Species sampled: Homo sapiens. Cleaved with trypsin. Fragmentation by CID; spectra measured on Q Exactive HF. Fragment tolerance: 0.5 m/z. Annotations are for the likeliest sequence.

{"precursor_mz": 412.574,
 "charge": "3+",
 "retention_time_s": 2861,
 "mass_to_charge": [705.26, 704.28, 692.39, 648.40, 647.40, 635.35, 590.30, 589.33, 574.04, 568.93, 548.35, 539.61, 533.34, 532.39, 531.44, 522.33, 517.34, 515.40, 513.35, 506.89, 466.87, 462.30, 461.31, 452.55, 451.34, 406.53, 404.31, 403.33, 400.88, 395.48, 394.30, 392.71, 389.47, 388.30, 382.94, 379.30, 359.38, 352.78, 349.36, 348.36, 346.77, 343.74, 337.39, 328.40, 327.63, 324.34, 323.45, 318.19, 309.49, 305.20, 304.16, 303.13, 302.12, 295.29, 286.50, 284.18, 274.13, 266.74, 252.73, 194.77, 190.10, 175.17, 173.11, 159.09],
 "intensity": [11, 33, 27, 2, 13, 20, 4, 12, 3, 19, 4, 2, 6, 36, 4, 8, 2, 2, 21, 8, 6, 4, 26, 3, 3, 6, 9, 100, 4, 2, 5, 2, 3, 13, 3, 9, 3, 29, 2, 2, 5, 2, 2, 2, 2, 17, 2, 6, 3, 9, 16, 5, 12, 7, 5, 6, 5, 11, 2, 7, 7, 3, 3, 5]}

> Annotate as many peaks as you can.
| m/z | ion |
|---|---|
| 175.17 | y1 |
| 304.16 | y2 |
| 403.33 | y3 |
| 589.33 | y4 |
| 295.29 | y4^2 |
| 704.28 | y5 |
| 352.78 | y5^2 |
| 568.93 | y6^2 |
| 532.39 | b2 |
| 266.74 | b2^2 |
| 647.40 | b3 |
| 324.34 | b3^2 |
| 466.87 | b5^2 |
| 531.44 | b6^2 |
| 515.40 | b2-17 |
| 159.09 | Imm-W |
| 404.31 | y3 13C |
| 533.34 | b2 13C |
| 590.30 | y4 13C |
| 648.40 | b3 13C |
| 705.26 | y5 13C |

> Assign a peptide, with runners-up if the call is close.
VK(tmtpro)DWVER
Estimated confidence: confident
Next best: none

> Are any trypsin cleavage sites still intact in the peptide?
Missed sites: 1, after K2.

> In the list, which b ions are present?
b2, b3, b5 and b6.